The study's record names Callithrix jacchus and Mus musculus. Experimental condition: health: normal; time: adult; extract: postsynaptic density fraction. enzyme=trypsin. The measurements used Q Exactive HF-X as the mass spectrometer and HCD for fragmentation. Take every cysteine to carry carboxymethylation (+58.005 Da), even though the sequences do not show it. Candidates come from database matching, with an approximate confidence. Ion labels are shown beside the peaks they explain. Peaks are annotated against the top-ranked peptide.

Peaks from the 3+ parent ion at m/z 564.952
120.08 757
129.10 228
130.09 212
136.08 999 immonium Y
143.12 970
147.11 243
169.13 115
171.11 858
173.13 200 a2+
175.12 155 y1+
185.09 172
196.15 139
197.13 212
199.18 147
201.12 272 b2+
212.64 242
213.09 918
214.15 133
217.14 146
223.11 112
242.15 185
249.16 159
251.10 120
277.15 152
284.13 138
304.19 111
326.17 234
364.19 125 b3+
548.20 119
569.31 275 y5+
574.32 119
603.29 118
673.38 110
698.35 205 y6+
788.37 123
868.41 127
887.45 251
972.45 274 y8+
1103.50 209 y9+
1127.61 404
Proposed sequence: LSYLLMCLESAVHR
Certainty: firm
Modified residues: only the fixed ones; Bonds covered: 7 of 13; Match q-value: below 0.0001; Neutral mass: 1691.834 Da; Order not shown by the fragments: L1-S2, C7-L8, S10-H13